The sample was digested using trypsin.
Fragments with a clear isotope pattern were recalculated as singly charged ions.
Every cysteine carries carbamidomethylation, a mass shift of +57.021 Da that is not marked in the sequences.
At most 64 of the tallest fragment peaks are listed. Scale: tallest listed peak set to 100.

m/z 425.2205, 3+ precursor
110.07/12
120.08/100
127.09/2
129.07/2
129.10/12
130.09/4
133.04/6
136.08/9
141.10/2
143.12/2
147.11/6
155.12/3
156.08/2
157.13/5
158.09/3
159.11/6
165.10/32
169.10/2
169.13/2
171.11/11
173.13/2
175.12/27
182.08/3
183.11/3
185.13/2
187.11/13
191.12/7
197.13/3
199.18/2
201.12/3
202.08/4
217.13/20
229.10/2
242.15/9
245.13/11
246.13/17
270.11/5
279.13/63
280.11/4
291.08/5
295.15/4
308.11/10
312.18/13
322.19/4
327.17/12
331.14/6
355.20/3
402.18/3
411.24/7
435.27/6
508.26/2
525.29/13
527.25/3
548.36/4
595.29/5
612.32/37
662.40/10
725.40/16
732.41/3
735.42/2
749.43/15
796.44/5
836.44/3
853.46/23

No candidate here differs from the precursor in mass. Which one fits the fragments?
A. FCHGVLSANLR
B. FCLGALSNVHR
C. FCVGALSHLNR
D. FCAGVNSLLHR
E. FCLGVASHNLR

The answer is B, FCLGALSNVHR. The counts of b and y ions that match are 2 for A, 9 for B, 2 for C, 3 for D and 4 for E.

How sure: 99%
Identified fragments: 110.07 -> imm(H), 120.08 -> imm(F), 129.07 -> int GA, 133.04 -> imm(C(cam)), 143.12 -> int LG-28, 157.13 -> int AL-28, 158.09 -> y1-17, 171.11 -> int LG, 173.13 -> int LS-28, 175.12 -> y1, 183.11 -> int LS-18, 185.13 -> int AL, 201.12 -> int LS, 202.08 -> int SN, 242.15 -> int LGA, 280.11 -> a2, 295.15 -> y2-17, 308.11 -> b2, 312.18 -> y2, 331.14 -> int CLG, 402.18 -> int CLGA, 411.24 -> y3, 508.26 -> y4-17, 525.29 -> y4, 595.29 -> y5-17, 612.32 -> y5, 725.40 -> y6, 796.44 -> y7, 836.44 -> y8-17, 853.46 -> y8